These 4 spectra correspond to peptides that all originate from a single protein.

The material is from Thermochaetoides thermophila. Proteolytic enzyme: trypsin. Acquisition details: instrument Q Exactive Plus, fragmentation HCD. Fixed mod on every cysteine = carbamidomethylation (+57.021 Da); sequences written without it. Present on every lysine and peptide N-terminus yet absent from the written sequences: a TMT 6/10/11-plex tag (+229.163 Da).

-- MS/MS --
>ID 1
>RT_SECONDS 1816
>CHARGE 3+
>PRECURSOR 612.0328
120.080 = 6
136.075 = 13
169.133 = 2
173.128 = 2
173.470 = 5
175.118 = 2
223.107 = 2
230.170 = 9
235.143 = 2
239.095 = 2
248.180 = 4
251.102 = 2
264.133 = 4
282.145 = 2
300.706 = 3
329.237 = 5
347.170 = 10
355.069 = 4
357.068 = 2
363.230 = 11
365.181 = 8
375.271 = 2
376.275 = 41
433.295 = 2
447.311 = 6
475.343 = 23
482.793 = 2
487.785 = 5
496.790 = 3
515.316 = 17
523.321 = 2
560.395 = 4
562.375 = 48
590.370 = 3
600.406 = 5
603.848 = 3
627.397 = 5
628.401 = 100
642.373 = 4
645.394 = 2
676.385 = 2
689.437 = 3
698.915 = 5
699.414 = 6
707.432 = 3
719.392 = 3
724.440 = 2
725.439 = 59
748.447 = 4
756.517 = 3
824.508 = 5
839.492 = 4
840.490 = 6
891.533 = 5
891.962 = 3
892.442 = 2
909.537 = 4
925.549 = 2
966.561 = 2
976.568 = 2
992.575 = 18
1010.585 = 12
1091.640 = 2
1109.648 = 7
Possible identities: {"VWLPPSTVYSVK": "99%"}
Identified fragments: b3 628.401 | y4 725.439 | y3 562.375 | y1 376.275 | y2 475.343 | b7-H2O 992.575 | b2 515.316 | Y immonium 136.075 | b7 1010.585 | tag ion 230.170 | b8 1109.648 | y5 824.508 | a3 600.406 | b6-H2O 891.533 | b1 329.237 | internal PPS-H2O 264.133 | b6 909.537 | y9²⁺ 603.848 | internal YS 251.102 | internal YS-CO 223.107 | y6 925.549 | b8-H2O 1091.640 | internal PPS 282.145

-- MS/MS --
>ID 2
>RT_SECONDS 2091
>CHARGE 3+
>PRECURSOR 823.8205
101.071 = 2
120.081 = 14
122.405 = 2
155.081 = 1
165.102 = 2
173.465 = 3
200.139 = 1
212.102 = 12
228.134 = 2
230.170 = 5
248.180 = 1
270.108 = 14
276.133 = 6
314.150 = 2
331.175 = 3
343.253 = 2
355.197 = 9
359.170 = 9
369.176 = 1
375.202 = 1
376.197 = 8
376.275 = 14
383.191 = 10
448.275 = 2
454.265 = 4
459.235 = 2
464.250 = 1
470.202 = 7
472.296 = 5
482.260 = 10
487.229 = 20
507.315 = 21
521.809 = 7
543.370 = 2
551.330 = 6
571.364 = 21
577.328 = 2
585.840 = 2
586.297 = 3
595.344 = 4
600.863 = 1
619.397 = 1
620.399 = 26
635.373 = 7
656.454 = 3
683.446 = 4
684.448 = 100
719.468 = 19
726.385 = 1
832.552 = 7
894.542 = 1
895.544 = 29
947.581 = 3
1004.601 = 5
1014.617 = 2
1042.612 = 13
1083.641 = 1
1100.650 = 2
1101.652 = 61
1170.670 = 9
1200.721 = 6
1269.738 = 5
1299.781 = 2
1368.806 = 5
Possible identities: {"IEVIPNFQVVPGDIVIMK": "99%"}
Identified fragments: b4 684.448 | y8 1101.652 | b6 895.544 | y3 620.399 | b3 571.364 | y2 507.315 | internal PNFQ 487.229 | y4 719.468 | F immonium 120.081 | y1 376.275 | internal PGD 270.108 | b7 1042.612 | internal PN 212.102 | internal PGDI 383.191 | internal PGDIV 482.260 | internal PNF 359.170 | b8 1170.670 | y5 832.552 | internal FQ 276.133 | y9 1200.721 | y8²⁺ 551.330 | b9 1269.738 | tag ion 230.170 | b10 1368.806 | b2 472.296 | y7 1004.601 | internal PGDIVI 595.344 | a4 656.454 | y6 947.581 | internal PNFQV 586.297 | a7 1014.617 | internal QV 228.134 | b1 343.253 | Q immonium 101.071 | a3 543.370 | y10 1299.781 | y8-H2O 1083.641 | internal VPGD 369.176 | internal FQV 375.202 | internal QV-CO 200.139 | y9²⁺ 600.863 | internal PG 155.081

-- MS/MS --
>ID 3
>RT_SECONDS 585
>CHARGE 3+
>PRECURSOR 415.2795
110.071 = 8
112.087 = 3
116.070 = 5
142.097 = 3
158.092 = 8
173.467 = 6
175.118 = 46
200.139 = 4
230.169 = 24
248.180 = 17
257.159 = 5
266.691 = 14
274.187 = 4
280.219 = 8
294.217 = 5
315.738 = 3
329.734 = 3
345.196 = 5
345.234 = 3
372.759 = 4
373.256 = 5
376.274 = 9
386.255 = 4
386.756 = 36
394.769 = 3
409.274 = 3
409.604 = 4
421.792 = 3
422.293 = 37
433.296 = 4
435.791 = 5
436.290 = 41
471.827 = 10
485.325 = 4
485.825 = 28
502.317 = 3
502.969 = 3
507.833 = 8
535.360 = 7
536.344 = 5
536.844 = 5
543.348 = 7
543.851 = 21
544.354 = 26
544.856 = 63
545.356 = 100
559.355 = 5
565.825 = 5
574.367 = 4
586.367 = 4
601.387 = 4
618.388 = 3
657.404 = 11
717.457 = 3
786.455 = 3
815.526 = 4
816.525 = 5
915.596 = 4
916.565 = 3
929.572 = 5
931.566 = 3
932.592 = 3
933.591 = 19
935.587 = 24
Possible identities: {"KANVVVR": "99%"}
Identified fragments: y1 175.118 | b4²⁺ 436.290 | b3²⁺ 386.756 | b5²⁺ 485.825 | tag ion 230.169 | y6 657.404 | y1-NH3 158.092 | b6²⁺ 535.360 | y2-NH3 257.159 | b1²⁺ 294.217 | y3 373.256 | y5 586.367 | precursor-NH3³⁺ 409.604 | y2 274.187 | precursor-H2O³⁺ 409.274 | R-NH3 immonium 112.087 | b2²⁺ 329.734

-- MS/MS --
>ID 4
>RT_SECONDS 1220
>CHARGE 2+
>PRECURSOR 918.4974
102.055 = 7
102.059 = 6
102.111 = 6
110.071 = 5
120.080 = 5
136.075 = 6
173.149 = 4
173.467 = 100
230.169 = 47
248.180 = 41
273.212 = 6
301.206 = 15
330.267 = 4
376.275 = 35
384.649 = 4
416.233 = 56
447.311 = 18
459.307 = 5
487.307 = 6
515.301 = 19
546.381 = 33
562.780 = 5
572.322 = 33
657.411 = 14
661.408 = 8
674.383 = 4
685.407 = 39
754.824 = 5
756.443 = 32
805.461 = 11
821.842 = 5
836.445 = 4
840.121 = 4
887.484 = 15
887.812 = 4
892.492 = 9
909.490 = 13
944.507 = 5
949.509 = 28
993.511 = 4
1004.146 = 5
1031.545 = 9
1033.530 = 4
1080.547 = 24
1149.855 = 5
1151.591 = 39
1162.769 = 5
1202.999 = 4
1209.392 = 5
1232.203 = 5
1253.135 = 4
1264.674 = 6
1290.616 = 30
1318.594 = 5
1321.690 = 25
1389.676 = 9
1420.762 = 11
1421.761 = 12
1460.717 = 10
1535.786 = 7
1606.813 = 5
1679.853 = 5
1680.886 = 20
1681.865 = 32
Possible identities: {"ADVGIAMGSGSDVAK": "99%"}
Identified fragments: b2 416.233 | tag ion 230.169 | b5 685.407 | y10 1151.591 | y1 376.275 | b4 572.322 | y3 546.381 | b6 756.443 | b12 1290.616 | y8 949.509 | y12 1321.690 | y9 1080.547 | b3 515.301 | y2 447.311 | b7 887.484 | b1 301.206 | a5 657.411 | precursor-H2O²⁺ 909.490 | y13 M+1 1421.761 | y6 805.461 | y13 1420.762 | b14 1460.717 | y7 892.492 | b13 1389.676 | b9 1031.545 | y4 661.408 | y14 1535.786 | y11 1264.674 | a1 273.212 | a3 487.307 | b8 944.507

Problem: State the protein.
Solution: P-type Na(+) transporter (CTHT_0030720, G0S451, Chaetomium thermophilum).

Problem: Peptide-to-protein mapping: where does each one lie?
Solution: IEVIPNFQVVPGDIVIMK (130-147), KANVVVR (355-361), VWLPPSTVYSVK (393-404), ADVGIAMGSGSDVAK (792-806).

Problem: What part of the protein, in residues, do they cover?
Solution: They cover 4% of the protein, 52 of its 1158 residues.